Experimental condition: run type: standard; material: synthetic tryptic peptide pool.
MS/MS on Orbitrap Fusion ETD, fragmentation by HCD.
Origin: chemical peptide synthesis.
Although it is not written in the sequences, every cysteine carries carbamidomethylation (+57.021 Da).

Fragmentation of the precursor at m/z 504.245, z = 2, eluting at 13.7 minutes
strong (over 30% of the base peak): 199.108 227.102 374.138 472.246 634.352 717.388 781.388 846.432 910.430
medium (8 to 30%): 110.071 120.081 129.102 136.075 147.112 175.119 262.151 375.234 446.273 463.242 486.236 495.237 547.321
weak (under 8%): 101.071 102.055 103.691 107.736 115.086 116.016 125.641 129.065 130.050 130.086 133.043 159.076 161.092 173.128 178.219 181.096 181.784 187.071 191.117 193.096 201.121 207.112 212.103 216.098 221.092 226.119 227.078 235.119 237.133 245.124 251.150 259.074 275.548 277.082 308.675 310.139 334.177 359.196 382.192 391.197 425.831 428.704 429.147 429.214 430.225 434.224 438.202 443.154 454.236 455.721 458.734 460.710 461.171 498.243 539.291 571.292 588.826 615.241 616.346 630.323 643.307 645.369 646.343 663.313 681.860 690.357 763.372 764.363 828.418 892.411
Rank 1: PEM(ox)STALSR [secure, 99%]
Elemental formula: C40H70N12O16S; Calculated monoisotopic mass: 1006.4753 Da; Explained intensity: 76%; Bond coverage: 8 of 8
Peak identities: 175.119: y1; 262.151: y2; 375.234: y3; 446.273: y4; 547.321: y5; 634.352: y6; 781.388: y7; 391.197: y7^2; 910.430: y8; 455.721: y8^2; 227.102: b2; 374.138: b3; 461.171: b4; 245.124: y2-NH3; 616.346: y6-H2O; 308.675: y6-H2O^2; 717.388: y7-CH4SO; 763.372: y7-H2O; 764.363: y7-NH3; 359.196: y7-CH4SO^2; 382.192: y7-H2O^2; 846.432: y8-CH4SO; 310.139: b3-CH4SO; 615.241: b6-H2O; 199.108: a2; 472.246: prec-CH4SO^2; 495.237: prec-H2O^2; 173.128: LS-CO internal; 201.121: LS internal; 259.074: EM(ox)-H2O internal; 277.082: EM(ox) internal; 102.055: E immonium